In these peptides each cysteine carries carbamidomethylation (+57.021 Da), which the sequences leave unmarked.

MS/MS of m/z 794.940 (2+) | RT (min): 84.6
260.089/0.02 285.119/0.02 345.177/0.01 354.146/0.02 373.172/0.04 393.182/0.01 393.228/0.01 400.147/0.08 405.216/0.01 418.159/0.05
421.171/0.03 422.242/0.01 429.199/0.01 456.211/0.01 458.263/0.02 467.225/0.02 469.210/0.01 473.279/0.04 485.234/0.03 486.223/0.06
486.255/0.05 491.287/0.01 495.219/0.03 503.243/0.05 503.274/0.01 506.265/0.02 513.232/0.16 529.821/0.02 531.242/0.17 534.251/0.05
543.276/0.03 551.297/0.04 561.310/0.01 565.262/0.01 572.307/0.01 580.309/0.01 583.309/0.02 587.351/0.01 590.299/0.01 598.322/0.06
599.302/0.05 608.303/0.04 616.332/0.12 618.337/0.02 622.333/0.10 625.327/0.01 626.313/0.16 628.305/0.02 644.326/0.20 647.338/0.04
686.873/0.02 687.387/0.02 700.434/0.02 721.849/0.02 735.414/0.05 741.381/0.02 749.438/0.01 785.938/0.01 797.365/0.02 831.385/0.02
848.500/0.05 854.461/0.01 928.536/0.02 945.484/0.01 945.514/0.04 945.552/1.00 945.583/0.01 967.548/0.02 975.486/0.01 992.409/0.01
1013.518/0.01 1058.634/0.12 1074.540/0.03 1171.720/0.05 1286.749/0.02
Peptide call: GTSGEVIPLIANYVR (confidence 0.99)
Modifications: none; Elemental formula: C71H117N19O22; Monoisotopic mass: 1587.8621 Da; Cleavages seen: 7 of 14; Observed mass: 1587.865 Da; Cleavage: one end was not made by the enzyme; Stretches of unproven order: G1-G4, E5-V6, N12-R15
Marked peaks:
945.552 → y8
644.326 → b7
531.242 → b6
626.313 → b7-H2O
513.232 → b6-H2O
1058.634 → y9
616.332 → a7
622.333 → y5
848.500 → y7
735.414 → y6
503.243 → a6
473.279 → y8++
551.297 → y4
373.172 → int. SGEV
928.536 → y8-NH3
285.119 → b4-H2O
741.381 → b8
1286.749 → y11
529.821 → y9++
967.548 → b10
785.938 → precursor-H2O++
854.461 → b9

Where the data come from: The sample was taken from Adineta vaga. Conditions of this sample: material: whole animal soluble protein extract. Protease: trypsin. Instrument = timsTOF Pro.